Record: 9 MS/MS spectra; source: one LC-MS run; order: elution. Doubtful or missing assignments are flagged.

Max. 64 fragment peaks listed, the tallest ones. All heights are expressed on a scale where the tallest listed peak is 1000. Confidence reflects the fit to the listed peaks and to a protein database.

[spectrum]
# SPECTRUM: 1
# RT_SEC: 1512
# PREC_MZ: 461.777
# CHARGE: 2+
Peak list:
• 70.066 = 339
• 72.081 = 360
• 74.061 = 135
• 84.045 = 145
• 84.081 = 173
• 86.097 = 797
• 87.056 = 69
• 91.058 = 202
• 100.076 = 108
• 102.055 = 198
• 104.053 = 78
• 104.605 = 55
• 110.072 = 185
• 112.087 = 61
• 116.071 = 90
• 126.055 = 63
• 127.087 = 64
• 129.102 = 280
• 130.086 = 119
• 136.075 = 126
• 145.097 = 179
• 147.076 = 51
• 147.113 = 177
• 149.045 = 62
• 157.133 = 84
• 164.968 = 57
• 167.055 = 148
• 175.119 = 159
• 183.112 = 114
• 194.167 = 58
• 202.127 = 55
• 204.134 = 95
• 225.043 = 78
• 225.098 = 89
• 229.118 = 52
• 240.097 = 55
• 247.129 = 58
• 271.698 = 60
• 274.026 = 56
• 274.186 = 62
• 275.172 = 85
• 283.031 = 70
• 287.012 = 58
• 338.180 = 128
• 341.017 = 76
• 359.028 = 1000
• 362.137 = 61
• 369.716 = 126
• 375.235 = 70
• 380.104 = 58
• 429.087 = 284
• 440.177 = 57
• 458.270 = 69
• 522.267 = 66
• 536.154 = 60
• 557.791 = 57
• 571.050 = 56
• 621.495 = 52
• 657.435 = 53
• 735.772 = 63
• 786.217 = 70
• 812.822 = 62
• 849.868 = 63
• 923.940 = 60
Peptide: unidentified

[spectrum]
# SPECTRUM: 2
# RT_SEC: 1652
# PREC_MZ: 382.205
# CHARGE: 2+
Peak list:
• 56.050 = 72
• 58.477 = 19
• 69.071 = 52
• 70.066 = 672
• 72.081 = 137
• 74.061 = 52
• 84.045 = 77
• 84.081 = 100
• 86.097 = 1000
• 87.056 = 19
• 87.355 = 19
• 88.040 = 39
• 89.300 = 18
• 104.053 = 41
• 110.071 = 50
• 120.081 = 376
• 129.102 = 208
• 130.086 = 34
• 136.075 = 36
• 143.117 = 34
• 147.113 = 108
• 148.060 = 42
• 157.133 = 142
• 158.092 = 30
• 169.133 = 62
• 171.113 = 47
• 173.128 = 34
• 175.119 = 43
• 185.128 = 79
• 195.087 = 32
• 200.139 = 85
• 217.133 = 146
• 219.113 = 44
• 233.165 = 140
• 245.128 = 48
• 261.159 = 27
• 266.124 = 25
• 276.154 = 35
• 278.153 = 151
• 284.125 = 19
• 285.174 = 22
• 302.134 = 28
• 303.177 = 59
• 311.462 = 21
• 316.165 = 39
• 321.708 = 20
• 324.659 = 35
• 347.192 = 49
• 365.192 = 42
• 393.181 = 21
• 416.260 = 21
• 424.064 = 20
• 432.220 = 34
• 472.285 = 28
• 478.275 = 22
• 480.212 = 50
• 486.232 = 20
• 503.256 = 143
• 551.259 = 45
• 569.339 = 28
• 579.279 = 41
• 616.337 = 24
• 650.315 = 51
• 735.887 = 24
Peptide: IAVSDMK
P(correct): 95%
Mods: none; Molecular formula: C32H58N8O11S; Source protein: Cytoplasmic aconitate hydratase (ACO1, A0A671UBX0)
Peak labels:
Imm-V	72.08
Imm-K-NH3	84.08
Imm-L/I	86.10
Imm-D	88.04
Imm-M	104.05
y1-H2O	129.10
y1-NH3	130.09
y1	147.11
a2	157.13
b2	185.13
y2	278.15
VSD-H2O internal	284.13
VSD internal	302.13
y3	393.18
y4	480.21
y5	579.28
y6	650.32

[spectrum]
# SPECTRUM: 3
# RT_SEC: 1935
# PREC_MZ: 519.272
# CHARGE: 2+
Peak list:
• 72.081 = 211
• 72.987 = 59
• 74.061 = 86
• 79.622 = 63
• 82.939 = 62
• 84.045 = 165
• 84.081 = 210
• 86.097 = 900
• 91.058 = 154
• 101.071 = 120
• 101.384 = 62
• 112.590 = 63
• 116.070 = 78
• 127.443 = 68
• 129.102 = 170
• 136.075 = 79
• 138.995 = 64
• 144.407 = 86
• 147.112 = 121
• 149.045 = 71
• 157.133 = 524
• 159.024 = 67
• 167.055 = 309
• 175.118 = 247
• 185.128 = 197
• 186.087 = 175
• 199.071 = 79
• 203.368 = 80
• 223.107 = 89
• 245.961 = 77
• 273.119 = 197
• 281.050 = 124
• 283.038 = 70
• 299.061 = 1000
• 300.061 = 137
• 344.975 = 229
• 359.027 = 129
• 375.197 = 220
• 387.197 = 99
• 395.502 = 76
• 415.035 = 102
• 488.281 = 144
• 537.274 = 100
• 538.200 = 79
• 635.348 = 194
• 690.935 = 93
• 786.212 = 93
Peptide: unassigned

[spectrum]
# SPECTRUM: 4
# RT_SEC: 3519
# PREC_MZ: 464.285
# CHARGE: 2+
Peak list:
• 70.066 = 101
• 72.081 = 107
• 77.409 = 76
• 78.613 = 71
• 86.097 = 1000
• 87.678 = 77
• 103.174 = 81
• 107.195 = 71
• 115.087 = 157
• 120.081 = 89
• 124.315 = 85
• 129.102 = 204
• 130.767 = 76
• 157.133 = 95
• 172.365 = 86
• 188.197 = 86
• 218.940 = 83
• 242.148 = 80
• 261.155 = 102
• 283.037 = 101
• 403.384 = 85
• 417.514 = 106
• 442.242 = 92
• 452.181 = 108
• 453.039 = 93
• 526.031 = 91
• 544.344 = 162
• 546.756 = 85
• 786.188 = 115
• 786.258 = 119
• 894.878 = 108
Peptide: KPQLISGGK
P(correct): 40%
Peak labels:
Imm-P	70.07
Imm-L/I	86.10
y1-H2O	129.10
y3	261.16

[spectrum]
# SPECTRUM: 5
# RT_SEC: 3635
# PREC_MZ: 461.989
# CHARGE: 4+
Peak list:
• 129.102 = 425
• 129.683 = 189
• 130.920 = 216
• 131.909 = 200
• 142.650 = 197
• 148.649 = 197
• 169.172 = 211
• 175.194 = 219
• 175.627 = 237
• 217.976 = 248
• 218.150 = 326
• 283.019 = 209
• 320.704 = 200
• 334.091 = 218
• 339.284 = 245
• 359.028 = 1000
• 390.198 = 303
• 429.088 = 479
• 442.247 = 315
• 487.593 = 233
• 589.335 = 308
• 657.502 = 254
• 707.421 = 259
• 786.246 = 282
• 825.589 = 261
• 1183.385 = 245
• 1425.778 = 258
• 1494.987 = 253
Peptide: KVDFVAGLHTVC(cam)GAGDAK
P(correct): 60%
Peak labels:
y1-H2O	129.10
y2	218.15
y4	390.20
b5	589.34

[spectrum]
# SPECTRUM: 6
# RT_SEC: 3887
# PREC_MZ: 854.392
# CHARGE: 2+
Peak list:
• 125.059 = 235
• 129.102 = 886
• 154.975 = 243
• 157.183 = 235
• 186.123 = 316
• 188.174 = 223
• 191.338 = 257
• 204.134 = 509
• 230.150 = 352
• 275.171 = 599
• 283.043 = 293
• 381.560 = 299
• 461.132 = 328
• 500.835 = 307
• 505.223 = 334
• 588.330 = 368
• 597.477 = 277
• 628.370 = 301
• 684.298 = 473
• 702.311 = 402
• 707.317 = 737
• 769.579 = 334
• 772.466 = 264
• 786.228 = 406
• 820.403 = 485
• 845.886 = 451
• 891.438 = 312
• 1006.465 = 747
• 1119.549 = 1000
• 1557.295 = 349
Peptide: no reliable match

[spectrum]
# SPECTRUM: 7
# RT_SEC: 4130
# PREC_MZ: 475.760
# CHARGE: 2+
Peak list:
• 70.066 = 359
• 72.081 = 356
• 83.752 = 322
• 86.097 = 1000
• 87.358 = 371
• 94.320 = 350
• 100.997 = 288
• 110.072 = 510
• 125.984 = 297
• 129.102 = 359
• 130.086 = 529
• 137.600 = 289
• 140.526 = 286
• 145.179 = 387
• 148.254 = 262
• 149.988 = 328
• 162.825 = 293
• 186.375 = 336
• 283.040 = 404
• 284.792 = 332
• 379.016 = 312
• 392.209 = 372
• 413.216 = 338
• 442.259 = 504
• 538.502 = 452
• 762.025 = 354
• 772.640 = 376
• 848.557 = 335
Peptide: unassigned

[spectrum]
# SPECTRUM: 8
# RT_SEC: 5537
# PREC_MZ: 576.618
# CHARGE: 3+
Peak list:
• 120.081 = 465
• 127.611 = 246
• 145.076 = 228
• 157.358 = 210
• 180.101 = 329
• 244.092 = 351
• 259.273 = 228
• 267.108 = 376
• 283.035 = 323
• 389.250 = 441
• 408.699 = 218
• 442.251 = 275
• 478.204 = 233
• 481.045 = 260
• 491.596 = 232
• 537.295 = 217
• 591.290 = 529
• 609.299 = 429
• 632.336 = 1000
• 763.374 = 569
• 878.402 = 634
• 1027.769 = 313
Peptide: TTVGQTMNTFQSERK
P(correct): 55%
Peak labels:
Imm-F	120.08
y13²⁺	763.37

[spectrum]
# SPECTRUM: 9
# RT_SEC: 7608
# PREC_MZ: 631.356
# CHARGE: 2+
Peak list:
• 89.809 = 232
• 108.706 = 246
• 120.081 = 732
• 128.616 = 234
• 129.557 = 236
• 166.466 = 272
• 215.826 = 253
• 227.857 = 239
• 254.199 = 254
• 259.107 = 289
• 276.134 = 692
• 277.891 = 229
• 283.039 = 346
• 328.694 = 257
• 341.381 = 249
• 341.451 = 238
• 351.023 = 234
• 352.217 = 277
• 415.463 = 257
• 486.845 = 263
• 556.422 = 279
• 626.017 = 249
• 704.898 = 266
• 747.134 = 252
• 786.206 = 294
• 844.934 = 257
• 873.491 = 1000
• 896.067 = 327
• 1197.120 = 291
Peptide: unknown

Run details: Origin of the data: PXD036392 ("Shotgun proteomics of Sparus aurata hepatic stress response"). In terms of species, the sample is from Sparus aurata. Sample conditions: material: liver; trial: net handling; time: 45 days. The peptides come from proteins digested with trypsin. These spectra were measured on Q Exactive.